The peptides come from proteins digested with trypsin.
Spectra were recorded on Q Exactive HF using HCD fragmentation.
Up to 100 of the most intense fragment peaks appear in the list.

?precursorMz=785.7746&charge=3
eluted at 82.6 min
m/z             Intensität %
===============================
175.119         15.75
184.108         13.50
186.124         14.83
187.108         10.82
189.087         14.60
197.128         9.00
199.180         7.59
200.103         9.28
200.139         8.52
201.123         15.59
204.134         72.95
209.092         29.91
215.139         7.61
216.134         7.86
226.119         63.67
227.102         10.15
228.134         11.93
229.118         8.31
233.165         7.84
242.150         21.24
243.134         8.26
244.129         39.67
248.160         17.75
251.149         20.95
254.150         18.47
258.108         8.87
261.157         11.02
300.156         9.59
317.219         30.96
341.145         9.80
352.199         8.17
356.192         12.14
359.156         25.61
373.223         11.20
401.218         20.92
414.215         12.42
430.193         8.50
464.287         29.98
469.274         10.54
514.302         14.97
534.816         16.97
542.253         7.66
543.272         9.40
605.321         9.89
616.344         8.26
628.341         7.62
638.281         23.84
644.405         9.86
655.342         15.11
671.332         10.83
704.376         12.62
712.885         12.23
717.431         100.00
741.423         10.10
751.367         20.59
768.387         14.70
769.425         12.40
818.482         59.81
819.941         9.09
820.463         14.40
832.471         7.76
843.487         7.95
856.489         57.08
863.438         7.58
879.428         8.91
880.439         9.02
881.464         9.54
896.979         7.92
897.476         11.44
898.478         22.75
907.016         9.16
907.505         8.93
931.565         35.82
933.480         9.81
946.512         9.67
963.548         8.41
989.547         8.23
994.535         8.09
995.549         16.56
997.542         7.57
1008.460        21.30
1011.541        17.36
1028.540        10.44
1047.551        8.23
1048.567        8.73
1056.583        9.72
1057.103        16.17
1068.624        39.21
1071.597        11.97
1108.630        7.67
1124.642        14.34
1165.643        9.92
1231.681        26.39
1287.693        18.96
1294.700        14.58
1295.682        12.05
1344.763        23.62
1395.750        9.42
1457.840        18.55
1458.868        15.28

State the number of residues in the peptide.
21 amino acid residues.

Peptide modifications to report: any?
Yes, record deamidation on N3.

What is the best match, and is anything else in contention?
DKN(+0.98)ALQNIILYHLTPGVFIGK, confident

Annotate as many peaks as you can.
186.124 y2-H2O+
187.108 y2-NH3+
197.128 LT-H2O internal
200.139 NI-CO internal
204.134 y2+
215.139 LT internal
216.134 a2+
226.119 b2-H2O+
227.102 b2-NH3+
228.134 NI internal
242.150 LQ internal
244.129 b2+
251.149 HL internal
254.150 PGV internal
300.156 N(+0.98)AL internal
317.219 y3+
341.145 b3-H2O+
352.199 HLT internal
356.192 LQN internal
359.156 b3+
401.218 PGVF internal
414.215 LYH internal
430.193 b4+
464.287 y4+
469.274 LQNI internal
514.302 PGVFI internal
534.816 y10++
543.272 b5+
616.344 y11++
671.332 b6+
704.376 b12-NH3++
712.885 b12++
717.431 y7+
769.425 b13++
818.482 y8+
819.941 b14++
880.439 b8-H2O+
896.979 b16++
897.476 b16++ M+1
898.478 b8+
907.016 y16++
931.565 y9+
946.512 b17++
963.548 y17++
994.535 b9-NH3+
1011.541 b9+
1056.583 y19++
1068.624 y10+
1124.642 b10+
1231.681 y11+
1287.693 b11+
1344.763 y12+
1457.840 y13+

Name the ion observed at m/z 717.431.
You are looking at y7+ at m/z 717.431, which corresponds to the last 7 residues (PGVFIGK), charge 1+.

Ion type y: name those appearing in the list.
y2, y3, y4, y7, y8, y9, y10, y11, y12, y13, y16, y17 and y19.

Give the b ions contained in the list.
b2, b3, b4, b5, b6, b8, b9, b10, b11, b12, b13, b14, b16 and b17.